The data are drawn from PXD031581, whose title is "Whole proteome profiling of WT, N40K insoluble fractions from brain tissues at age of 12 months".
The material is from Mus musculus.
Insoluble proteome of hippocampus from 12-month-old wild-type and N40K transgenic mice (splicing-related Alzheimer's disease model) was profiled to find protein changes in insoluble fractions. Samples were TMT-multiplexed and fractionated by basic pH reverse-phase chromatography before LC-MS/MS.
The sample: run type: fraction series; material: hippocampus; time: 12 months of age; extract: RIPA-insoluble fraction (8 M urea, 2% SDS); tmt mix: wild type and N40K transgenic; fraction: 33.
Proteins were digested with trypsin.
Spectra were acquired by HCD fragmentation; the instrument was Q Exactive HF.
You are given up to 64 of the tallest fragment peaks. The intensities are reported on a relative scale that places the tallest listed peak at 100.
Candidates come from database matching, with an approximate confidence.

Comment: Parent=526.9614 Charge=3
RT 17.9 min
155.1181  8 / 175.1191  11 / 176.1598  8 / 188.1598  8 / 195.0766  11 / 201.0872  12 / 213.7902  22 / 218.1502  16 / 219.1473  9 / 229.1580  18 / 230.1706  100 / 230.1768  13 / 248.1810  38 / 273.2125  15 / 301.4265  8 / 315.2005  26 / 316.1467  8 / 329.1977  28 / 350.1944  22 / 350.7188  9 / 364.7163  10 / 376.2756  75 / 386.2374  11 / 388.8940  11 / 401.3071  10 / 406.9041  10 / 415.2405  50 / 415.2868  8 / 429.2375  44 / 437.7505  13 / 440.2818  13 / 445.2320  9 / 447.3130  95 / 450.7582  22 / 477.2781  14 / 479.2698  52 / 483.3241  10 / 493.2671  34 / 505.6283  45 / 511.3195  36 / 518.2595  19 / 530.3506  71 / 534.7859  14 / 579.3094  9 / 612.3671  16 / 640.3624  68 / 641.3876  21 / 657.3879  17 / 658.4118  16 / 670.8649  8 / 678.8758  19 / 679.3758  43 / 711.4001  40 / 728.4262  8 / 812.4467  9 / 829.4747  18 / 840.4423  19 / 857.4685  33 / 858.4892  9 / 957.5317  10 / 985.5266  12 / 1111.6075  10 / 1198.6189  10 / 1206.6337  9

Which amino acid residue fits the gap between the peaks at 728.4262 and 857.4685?
Delta = 129.0423; match: glutamate (E) (residue mass 129.0426).

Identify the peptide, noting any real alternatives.
1) (tmt)-ARAEAEQM(ox)AK(tmt), probability 0.99

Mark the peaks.
376.2756 (y1); 447.3130 (y2); 229.1580 (b2 2+); 657.3879 (b4); 329.1977 (b4 2+); 728.4262 (b5); 364.7163 (b5 2+); 857.4685 (b6); 429.2375 (b6 2+); 985.5266 (b7); 493.2671 (b7 2+); 530.3506 (y3-CH4SO); 658.4118 (y4-CH4SO); 858.4892 (y6-CH4SO); 440.2818 (b2-NH3); 511.3195 (b3-NH3); 640.3624 (b4-NH3); 711.4001 (b5-NH3); 840.4423 (b6-NH3); 273.2125 (a1); 829.4747 (a6); 957.5317 (a7); 505.6283 (precursor-CH4SO 3+); 230.1706 (whole tag)

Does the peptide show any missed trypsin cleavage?
The enzyme failed to cut after R2, giving a count of 1.